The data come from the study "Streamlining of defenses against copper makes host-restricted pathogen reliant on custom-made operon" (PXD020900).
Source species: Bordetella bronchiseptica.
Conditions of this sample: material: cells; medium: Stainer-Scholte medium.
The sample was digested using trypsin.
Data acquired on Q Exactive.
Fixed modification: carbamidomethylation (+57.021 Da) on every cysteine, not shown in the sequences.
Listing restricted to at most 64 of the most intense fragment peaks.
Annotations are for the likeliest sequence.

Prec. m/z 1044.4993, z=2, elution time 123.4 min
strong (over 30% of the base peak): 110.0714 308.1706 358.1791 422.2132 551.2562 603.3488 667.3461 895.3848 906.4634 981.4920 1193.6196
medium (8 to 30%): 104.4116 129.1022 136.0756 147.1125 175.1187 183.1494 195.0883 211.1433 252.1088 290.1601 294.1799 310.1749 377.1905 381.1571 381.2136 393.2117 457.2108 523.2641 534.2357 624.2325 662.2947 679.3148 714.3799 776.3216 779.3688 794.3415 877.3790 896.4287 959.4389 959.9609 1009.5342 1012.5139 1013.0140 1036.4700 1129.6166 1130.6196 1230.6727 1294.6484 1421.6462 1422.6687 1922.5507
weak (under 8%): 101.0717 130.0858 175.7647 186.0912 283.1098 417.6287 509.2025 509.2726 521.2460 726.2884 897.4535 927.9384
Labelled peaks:
ion	m/z
y1	147.1125
y2	310.1749
y3	457.2108
y5	667.3461
y8	1009.5342
y10	1193.6196
b3	308.1706
b4	422.2132
b5	551.2562
b6	679.3148
b7	794.3415
b8	895.3848
b13	1421.6462
y1-H2O	129.1022
y1-NH3	130.0858
y3-CH4SO	393.2117
y5-CH4SO	603.3488
y10-CH4SO	1129.6166
y11-CH4SO	1230.6727
b3-H2O	290.1601
b6-NH3	662.2947
b7-H2O	776.3216
b8-H2O	877.3790
a5	523.2641
int(PL-CO)	183.1494
int(GH)	195.0883
int(PL)	211.1433
int(HN)	252.1088
int(PLM(+15.99))	358.1791
Imm-Q	101.0717
Imm-H	110.0714
Imm-Y	136.0756
y10-CH4SO 13C	1130.6196
Leading candidate: LGHNEQDTPSLTQPLM(+15.99)YK
Conf.: fairly confident, 90%
Modifications: oxidation on M16
Chemical formula: C90H142N24O31S
Calculated monoisotopic mass: 2086.9994 Da
Precursor error: -7.3 ppm
Intensity explained: 71%
Species: Bordetella bronchiseptica